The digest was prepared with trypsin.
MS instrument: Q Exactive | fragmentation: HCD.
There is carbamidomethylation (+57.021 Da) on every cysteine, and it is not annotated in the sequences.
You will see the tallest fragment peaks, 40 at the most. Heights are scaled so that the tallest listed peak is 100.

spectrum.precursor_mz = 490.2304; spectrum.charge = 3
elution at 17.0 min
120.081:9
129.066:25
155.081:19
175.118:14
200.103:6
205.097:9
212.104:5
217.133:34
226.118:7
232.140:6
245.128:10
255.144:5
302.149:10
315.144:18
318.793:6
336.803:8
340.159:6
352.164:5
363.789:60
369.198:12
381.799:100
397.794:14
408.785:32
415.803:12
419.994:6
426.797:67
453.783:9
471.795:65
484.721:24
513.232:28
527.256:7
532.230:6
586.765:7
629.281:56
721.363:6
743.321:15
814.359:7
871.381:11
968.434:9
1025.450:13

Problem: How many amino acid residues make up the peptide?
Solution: The peptide has 15 residues.

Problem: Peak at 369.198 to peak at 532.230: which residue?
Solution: It works out to 163.032, which fits methionine (M) with dioxidation (residue mass 163.030).

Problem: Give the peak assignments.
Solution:
ion	m/z
y5	629.281
y10^2+	513.232
b2	129.066
y9^2+	484.721
y5^2+	315.144
y6	743.321
y1	175.118
y10	1025.450
y3	369.198
y8	871.381
internal PFG	302.149
y9	968.434
immonium F	120.081
internal PFGPGA	527.256
internal GAP	226.118
y11^2+	586.765
y7	814.359
internal PGAN	340.159
b3	200.103
y2	232.140
y4	532.230
internal GPG	212.104

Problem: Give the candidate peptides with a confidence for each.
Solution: AGAPFGPGANPM(diox)HGR [fairly high]

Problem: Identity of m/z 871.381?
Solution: The peak at m/z 871.381 belongs to y8, i.e. the last 8 residues (GANPMHGR), charge 1+.

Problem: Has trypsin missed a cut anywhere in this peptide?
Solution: None.